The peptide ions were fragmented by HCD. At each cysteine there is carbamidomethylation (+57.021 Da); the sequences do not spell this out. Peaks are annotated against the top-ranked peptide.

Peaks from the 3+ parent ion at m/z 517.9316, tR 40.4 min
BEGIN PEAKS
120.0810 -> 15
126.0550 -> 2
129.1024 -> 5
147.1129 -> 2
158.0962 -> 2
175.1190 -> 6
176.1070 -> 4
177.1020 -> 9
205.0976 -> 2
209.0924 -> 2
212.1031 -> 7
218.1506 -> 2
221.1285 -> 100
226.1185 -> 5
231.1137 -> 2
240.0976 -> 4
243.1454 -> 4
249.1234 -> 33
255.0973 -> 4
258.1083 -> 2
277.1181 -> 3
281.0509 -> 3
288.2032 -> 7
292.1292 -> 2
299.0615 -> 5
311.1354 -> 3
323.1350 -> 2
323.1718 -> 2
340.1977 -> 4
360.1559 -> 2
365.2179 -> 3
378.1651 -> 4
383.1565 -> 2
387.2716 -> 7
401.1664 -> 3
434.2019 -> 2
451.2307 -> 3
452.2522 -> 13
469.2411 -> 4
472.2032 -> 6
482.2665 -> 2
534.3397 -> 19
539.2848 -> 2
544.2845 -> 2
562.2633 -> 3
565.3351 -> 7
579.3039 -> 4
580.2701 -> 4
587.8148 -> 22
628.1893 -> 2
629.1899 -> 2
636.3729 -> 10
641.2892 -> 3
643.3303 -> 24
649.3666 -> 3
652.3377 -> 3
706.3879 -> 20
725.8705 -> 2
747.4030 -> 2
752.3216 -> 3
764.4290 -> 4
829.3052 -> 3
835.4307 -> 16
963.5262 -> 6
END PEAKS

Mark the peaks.
175.12 [y1 +R], 288.20 [y2 +L], 387.27 [y3 +V], 534.34 [y4 +F], 649.37 [y5 +D], 706.39 [y6 +G], 835.43 [y7 +E], 963.53 [y8 +K], 482.27 [y8(2+)], 539.28 [y9(2+) +N], 587.81 [y10(2+) +P], 652.34 [y11(2+) +E], 725.87 [y12(2+) +F], 249.12 [b2 +TF], 378.17 [b3 +E], 579.30 [y10-17(2+)], 643.33 [y11-18(2+)], 231.11 [b2-18], 360.16 [b3-18], 221.13 [a2], 212.10 [internal PN], 243.15 [internal NK], 277.12 [internal FE], 340.20 [internal PNK], 469.24 [internal EPNK], 641.29 [internal PNKEGD], 120.08 [imm. F]

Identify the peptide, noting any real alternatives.
- TFEPNKEGDFVLR 99%

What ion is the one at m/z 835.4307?
Ion: y7. m/z: 835.4307. Corresponds to the last 7 residues (EGDFVLR), charge 1+.

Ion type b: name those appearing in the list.
b2 and b3.

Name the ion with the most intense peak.
The identity of the m/z 221.1285 peak is a2: the first 2 residues (TF), charge 1+, minus CO.

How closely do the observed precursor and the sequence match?
Computed m/z 517.9316, giving 0.0 ppm error.